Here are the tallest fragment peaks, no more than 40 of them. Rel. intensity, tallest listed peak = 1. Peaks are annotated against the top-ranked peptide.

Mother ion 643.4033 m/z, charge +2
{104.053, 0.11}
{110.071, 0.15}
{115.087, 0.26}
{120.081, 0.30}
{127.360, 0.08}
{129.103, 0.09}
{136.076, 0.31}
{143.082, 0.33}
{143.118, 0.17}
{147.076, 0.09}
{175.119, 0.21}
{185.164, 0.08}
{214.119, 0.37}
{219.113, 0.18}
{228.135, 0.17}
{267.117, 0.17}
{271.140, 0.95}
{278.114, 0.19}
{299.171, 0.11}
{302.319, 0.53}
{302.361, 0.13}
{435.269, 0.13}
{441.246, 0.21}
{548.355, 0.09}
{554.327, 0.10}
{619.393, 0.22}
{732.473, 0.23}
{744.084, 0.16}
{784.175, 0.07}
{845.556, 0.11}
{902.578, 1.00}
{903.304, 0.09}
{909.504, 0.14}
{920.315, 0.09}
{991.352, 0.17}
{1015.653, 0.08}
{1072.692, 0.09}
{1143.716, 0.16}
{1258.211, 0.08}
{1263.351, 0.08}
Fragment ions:
y1 +R 175.119
y3 +FL 435.269
y4 +L 548.355
y5 +A 619.393
y6 +L 732.473
y7 +L 845.556
y8 +G 902.578
y9 +I 1015.653
y10 +G 1072.692
y11 +A 1143.716
b1 +(carb)-V 143.082
b2 +A 214.119
b3 +G 271.140
b5 +IG 441.246
b6 +L 554.327
a1 115.087
int GIG 228.135
int AGIG 299.171
Imm-F 120.081
First choice: (carb)-VAGIGLLALFLR (prob. 90%)
Formula: C61H104N16O14; Error: +0.2 ppm; Backbone bonds with an ion: 10 of 11; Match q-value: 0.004; Organism: Giardia duodenalis

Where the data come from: Material from Giardia duodenalis assemblage B was analysed. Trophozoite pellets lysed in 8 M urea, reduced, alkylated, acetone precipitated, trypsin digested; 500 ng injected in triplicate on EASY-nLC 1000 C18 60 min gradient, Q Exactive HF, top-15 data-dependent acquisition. Sample conditions: strain: WBC6; material: trophozoites; genotype: wild type (untransfected); medium: modified TYI-S-33. For digestion, trypsin was used. Fragmentation was carried out by HCD, with Q Exactive HF as the instrument.